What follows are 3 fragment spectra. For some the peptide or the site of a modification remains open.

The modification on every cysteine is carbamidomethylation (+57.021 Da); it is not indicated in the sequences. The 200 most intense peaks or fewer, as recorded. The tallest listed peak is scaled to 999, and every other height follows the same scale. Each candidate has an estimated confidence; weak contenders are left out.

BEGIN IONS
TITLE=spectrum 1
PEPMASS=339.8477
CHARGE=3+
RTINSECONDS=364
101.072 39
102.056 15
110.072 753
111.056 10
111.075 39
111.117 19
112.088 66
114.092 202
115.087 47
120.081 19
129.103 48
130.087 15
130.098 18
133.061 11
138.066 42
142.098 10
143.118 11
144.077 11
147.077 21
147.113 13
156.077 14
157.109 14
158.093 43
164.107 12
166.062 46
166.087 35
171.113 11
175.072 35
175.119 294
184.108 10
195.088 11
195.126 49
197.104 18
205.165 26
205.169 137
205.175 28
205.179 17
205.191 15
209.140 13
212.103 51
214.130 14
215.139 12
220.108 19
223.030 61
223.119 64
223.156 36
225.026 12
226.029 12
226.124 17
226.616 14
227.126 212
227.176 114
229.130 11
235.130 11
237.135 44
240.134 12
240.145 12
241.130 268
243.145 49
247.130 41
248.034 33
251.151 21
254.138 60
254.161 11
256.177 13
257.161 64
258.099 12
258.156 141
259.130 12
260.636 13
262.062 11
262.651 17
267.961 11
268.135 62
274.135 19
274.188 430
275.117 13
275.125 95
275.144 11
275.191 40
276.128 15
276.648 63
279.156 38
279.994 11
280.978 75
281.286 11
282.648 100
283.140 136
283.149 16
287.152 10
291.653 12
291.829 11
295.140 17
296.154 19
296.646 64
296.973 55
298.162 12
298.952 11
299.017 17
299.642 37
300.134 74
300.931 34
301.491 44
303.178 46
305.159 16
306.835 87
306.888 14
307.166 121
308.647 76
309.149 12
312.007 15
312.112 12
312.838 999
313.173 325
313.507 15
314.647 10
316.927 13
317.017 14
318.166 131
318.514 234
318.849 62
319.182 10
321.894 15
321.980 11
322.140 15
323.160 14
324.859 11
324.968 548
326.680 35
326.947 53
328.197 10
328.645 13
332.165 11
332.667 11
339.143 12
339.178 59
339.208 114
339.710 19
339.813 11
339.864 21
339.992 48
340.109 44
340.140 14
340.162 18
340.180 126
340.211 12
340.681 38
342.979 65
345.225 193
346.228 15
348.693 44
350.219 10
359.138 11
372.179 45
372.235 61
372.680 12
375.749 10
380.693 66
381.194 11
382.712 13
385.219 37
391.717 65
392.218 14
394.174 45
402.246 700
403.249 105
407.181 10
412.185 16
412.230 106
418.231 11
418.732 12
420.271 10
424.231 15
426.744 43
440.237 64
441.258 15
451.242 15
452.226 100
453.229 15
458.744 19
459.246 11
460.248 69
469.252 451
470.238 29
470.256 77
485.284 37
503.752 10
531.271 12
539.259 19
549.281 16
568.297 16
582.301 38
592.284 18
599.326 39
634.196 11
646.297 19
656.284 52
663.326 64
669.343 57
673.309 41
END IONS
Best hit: TRPNM(+15.99)GAVR
Posterior probability: 99%
Alternative assignments: none found
Matched intensity: 36%
Labelled peaks: y1 at 175.119, y2 at 274.188, y3 at 345.225, y4 at 402.246, y5 at 549.281, y5++ at 275.144, y6 at 663.326, y6++ at 332.165, y7++ at 380.693, y8++ at 458.744, b2 at 258.156, b4 at 469.252, b4++ at 235.130, b5++ at 308.647, b6 at 673.309, y1-H2O at 157.109, y1-NH3 at 158.093, y2-H2O at 256.177, y2-NH3 at 257.161, y3-NH3 at 328.197, y4-NH3 at 385.219, y5-CH4SO at 485.284, y5-CH4SO++ at 243.145, y6-CH4SO at 599.326, y6-NH3 at 646.297, y7-CH4SO++ at 348.693, y7-NH3++ at 372.179, y8-CH4SO++ at 426.744, b2-H2O at 240.145, b2-NH3 at 241.130, b4-H2O at 451.242, b4-NH3 at 452.226, b4-H2O++ at 226.124, b4-NH3++ at 226.616, b5-H2O++ at 299.642, b5-NH3++ at 300.134, b6-NH3 at 656.284, b6-NH3++ at 328.645, a4 at 441.258, precursor-CH4SO+++ at 318.514, PNM(+15.99) internal at 359.138, imm R-NH3 at 112.088, b5++ isotope at 309.149, precursor-CH4SO+++ isotope at 318.849, precursor-CH4SO+++ 2nd isotope at 319.182, y3 isotope at 346.228, y7-NH3++ isotope at 372.680, y7++ isotope at 381.194, y4 isotope at 403.249, b4-NH3 isotope at 453.229, y8++ isotope at 459.246, b4 isotope at 470.256

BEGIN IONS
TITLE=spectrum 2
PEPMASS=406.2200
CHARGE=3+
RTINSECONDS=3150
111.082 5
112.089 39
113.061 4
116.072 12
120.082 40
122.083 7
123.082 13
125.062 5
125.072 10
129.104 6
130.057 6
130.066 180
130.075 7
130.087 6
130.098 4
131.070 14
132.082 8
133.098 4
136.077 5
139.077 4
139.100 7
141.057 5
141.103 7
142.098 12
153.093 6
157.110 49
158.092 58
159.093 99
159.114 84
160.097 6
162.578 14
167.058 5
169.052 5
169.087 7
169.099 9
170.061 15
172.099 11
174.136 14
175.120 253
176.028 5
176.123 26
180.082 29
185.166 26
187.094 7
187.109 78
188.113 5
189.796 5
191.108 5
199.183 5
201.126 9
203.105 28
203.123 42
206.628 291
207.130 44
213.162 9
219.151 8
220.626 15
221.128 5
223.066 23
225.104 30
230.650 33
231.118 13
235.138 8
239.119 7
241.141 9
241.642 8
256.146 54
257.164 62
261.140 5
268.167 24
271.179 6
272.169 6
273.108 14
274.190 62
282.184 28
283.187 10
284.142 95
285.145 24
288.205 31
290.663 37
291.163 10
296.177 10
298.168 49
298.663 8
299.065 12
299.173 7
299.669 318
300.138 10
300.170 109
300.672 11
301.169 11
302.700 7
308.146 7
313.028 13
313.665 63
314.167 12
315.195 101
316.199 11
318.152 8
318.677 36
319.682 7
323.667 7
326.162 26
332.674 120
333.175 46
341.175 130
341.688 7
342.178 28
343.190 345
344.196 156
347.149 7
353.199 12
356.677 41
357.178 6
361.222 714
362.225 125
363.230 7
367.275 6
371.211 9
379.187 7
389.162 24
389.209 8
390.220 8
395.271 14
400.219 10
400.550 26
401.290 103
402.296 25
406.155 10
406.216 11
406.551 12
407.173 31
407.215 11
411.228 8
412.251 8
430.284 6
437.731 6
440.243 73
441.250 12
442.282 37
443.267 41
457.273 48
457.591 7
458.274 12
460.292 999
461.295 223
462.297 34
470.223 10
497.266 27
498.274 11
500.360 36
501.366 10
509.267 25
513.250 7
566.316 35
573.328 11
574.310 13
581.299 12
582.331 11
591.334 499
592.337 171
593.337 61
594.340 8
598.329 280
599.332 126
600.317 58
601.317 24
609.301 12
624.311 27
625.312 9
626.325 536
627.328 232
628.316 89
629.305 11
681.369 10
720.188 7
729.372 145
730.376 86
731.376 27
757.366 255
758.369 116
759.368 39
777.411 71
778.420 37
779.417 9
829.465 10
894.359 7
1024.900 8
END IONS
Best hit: RWPWMVSVR
Posterior probability: 99%
Alternative assignments: none found
Matched intensity: 70%
Labelled peaks: y1 at 175.120, y2 at 274.190, y3 at 361.222, y4 at 460.292, y4++ at 230.650, y5 at 591.334, y6 at 777.411, y6++ at 389.209, b2 at 343.190, b2++ at 172.099, b3 at 440.243, b3++ at 220.626, b4 at 626.325, b4++ at 313.665, b5 at 757.366, b5++ at 379.187, y1-H2O at 157.110, y1-NH3 at 158.092, y2-NH3 at 257.164, y4-H2O at 442.282, y4-NH3 at 443.267, y5-H2O at 573.328, y5-NH3 at 574.310, b2-NH3 at 326.162, b4-NH3 at 609.301, a2 at 315.195, a3 at 412.251, a4 at 598.329, a5 at 729.372, precursor-H2O+++ at 400.219, precursor-NH3+++ at 400.550, VS-CO internal at 159.114, VS-H2O internal at 169.099, VS internal at 187.109, MV-CO internal at 203.123, MV internal at 231.118, WP-CO internal at 256.146, WP internal at 284.142, MVS-H2O internal at 300.138, MVS internal at 318.152, WPW internal at 470.223, imm R-NH3 at 112.089, imm W at 159.093, imm W isotope at 160.097, y1 isotope at 176.123, VS internal isotope at 188.113, b3++ isotope at 221.128, WP internal isotope at 285.145, b4++ isotope at 314.167, a2 isotope at 316.199, b2 isotope at 344.196, y3 isotope at 362.225, y3 2nd isotope at 363.230, b3 isotope at 441.250, y4 isotope at 461.295, y4 2nd isotope at 462.297, y5 isotope at 592.337, y5 2nd isotope at 593.337, y5 3rd isotope at 594.340, a4 isotope at 599.332, b4 isotope at 627.328, a5 isotope at 730.376, a5 2nd isotope at 731.376, b5 isotope at 758.369, b5 2nd isotope at 759.368, y6 isotope at 778.420, y6 2nd isotope at 779.417

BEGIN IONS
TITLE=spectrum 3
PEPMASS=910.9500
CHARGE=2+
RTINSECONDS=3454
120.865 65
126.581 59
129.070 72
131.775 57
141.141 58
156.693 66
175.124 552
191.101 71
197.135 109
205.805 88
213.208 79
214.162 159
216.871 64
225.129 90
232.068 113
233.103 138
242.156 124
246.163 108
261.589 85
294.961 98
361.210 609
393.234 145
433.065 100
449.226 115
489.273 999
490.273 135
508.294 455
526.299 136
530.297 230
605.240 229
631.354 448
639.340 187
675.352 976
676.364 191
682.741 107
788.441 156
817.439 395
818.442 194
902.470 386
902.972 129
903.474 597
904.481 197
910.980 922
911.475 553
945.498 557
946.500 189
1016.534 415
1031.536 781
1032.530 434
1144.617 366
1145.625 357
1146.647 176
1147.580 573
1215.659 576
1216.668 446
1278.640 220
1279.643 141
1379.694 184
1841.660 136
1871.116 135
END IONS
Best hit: QLSLTMMAQWTHFAR
Posterior probability: 60%
Alternative assignments: none found
Labelled peaks: -

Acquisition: Sample: Homo sapiens. enzyme=trypsin. Fragmentation was done with HCD.